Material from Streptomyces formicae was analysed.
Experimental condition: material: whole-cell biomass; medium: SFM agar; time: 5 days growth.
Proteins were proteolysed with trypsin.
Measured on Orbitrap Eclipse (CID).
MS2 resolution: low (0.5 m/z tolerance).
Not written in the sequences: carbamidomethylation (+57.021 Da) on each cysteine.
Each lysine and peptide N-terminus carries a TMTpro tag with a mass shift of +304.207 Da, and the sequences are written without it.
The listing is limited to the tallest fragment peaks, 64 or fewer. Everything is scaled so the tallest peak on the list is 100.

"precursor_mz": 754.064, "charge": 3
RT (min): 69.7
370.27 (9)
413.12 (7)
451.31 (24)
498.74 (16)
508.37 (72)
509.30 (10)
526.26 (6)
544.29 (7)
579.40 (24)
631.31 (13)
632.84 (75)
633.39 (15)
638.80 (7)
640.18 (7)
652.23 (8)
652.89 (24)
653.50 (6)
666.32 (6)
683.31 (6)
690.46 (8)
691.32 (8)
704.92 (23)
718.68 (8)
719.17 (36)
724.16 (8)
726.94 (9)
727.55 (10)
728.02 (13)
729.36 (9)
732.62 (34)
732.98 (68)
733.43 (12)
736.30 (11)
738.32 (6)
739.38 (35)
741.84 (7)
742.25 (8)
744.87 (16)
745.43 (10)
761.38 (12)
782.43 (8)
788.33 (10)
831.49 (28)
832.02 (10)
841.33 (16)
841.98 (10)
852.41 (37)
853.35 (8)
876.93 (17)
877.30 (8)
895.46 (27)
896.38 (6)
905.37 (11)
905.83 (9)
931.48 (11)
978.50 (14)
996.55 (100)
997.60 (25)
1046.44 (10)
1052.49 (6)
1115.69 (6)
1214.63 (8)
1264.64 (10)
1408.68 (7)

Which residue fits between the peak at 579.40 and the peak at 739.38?
The gap amounts to 159.98; the matching residue is cysteine (C) with carbamidomethylation at residue mass 160.03.

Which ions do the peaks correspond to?
y1	451.31
y2	508.37
y3	579.40
y4	739.38
y4 2+	370.27
y5	852.41
y9	1264.64
y9 2+	632.84
y10 2+	683.31
b5	782.43
b6	895.46
b7	996.55
b7 2+	498.74
b10 2+	640.18
b11	1408.68
b11 2+	704.92
b12 2+	761.38
b13 2+	841.33
b14 2+	876.93
b15 2+	905.37
b7-H2O	978.50
b10-H2O 2+	631.31
y2 isotope	509.30
y5 isotope	853.35
b7 isotope	997.60

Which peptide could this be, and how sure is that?
1. AYGADLTPGEELCAGK: 0.99

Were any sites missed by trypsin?
The peptide contains none.

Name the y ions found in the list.
y1, y2, y3, y4, y5, y9 and y10.

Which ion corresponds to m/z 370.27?
That peak, m/z 370.27, is y4 2+: the last 4 residues (CAGK), charge 2+.

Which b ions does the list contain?
b5, b6, b7, b10, b11, b12, b13, b14 and b15.